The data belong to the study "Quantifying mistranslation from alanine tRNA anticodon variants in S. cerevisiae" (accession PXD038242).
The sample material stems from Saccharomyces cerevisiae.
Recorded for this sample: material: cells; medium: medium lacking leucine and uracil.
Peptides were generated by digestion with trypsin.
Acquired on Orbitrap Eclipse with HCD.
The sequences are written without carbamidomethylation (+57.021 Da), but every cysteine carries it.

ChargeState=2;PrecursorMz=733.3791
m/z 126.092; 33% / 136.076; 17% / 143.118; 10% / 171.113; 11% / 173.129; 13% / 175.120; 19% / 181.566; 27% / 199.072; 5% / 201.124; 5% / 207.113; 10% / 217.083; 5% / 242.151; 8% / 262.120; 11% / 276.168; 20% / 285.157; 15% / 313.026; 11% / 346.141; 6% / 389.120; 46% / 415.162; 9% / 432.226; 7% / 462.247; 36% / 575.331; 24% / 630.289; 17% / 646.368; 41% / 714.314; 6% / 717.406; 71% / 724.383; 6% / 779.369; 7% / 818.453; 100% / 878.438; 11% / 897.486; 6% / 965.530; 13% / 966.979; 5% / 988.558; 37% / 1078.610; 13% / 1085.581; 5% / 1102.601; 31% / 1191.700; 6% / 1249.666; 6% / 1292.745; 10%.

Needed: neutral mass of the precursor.
That works out to 1464.744 Da: (m/z − 1.00728) × 2.

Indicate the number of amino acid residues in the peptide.
It contains 12 residues.

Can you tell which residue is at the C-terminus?
Arginine, i.e. R.

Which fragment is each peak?
126.092 Imm-K(ac)-NH3; 143.118 Imm-K(ac); 175.120 y1; 199.072 b2-H2O; 217.083 b2; 262.120 int FN; 276.168 y2; 285.157 int NK[Acetyl]; 346.141 b3-H2O; 432.226 int FNK[Acetyl]; 462.247 y3; 575.331 y4; 630.289 b5-H2O; 646.368 y5; 717.406 y6; 818.453 y7; 988.558 y8; 1085.581 y9-NH3; 1102.601 y9; 1249.666 y10

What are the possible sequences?
- ESFNK[Acetyl]TAALWTR: 99%

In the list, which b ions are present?
b2.

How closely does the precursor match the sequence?
Since the calculated m/z is 733.3753, the error works out to +5.1 ppm.

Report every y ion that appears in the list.
y1, y2, y3, y4, y5, y6, y7, y8, y9 and y10.

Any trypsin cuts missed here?
Missed sites: 0.